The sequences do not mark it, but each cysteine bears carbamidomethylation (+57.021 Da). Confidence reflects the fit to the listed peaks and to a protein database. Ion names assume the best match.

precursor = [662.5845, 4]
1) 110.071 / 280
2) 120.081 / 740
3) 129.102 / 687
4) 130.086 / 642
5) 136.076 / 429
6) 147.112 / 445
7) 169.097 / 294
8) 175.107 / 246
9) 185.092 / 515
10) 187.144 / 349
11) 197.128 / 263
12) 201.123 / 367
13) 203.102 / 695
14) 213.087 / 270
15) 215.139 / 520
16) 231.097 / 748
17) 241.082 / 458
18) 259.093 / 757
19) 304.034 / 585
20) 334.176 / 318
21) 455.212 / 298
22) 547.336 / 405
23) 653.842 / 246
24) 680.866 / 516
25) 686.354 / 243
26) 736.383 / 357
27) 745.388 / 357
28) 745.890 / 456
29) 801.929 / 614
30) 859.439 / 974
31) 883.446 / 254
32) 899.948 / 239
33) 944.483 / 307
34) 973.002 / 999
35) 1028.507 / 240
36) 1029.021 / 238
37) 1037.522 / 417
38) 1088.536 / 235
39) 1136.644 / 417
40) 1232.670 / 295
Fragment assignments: y1 +K (147.112), y9 (1136.644), y11++ +SH (680.866), y12++ +E (745.388), y13++ +I (801.929), y14++ +D (859.439), y16++ +GL (944.483), y17++ +G (973.002), y18++ +E (1037.522), b2 +EE (259.093), y1-H2O (129.102), y1-NH3 (130.086), y12-H2O++ (736.383), y18-H2O++ (1028.507), y18-NH3++ (1029.021), b2-H2O (241.082), b4-H2O (455.212), a2 (231.097), TT-CO internal (175.107), TT-H2O internal (185.092), IT-CO internal (187.144), IT-H2O internal (197.128), SI internal (201.123), TT internal (203.102), IT internal (215.139), imm H (110.071), imm Y (136.076), y12++ isotope (745.890)
Likeliest peptide: EEITTEGGLDIESHYESIREVLK
Confidence: 0.90
Elemental formula: C114H183N29O43; Calculated monoisotopic mass: 2646.3025 Da; Mass error: +2.4 ppm; Intensity explained: 77%; Bond coverage: 10 of 22; Protein match: Pyridoxine 5'-phosphate synthase (pdxJ, A0AAI8QHU6); Protein positions: 96-118; Observed mass: 2646.309 Da; Stretches of unproven order: I3-T5, G8-L9, S13-H14, Y15-L22

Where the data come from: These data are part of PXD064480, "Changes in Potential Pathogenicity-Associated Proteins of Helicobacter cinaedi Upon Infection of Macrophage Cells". Species sampled: Helicobacter cinaedi CCUG 18818 = ATCC BAA-847. The sample: strain: ATCC BAA-847. Proteins were subjected to digestion with trypsin. Acquisition was done on Q Exactive HF.